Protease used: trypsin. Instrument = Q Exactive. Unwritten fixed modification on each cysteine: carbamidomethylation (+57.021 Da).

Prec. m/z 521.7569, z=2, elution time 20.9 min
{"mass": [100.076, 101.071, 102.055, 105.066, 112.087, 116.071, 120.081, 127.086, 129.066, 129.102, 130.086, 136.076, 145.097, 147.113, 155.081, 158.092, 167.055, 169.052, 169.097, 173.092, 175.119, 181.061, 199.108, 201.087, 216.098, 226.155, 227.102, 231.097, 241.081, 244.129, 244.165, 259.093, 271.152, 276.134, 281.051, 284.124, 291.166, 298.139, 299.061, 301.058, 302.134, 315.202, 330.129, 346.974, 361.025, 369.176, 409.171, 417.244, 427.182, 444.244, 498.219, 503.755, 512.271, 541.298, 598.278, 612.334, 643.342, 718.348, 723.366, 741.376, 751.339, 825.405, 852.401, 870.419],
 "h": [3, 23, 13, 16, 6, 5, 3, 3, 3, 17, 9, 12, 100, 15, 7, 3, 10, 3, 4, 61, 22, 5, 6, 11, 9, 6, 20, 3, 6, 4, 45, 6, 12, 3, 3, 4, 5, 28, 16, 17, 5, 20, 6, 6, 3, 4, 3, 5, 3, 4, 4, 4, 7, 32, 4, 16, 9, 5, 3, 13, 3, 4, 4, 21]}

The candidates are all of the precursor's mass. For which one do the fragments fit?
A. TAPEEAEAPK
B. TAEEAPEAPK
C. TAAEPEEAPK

B
Looking at matched b and y ions, we get 6 for A, 11 for B and 7 for C.

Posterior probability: 99%
Peaks accounted for: y1 = 147.113, y2 = 244.165, y3 = 315.202, y4 = 444.244, y5 = 541.298, y5^2+ = 271.152, y6 = 612.334, y7 = 741.376, y8 = 870.419, b2 = 173.092, b3 = 302.134, y1-H2O = 129.102, y1-NH3 = 130.086, y2-H2O = 226.155, y7-H2O = 723.366, y8-H2O = 852.401, b2-H2O = 155.081, b3-H2O = 284.124, a2 = 145.097, int(AP) = 169.097, int(PE-CO) = 199.108, int(AE) = 201.087, int(PE) = 227.102, int(EE-CO) = 231.097, int(EE-H2O) = 241.081, int(EE) = 259.093, int(EAP) = 298.139, int(AEE) = 330.129, int(APEA) = 369.176, int(EEAP) = 427.182, Imm-E = 102.055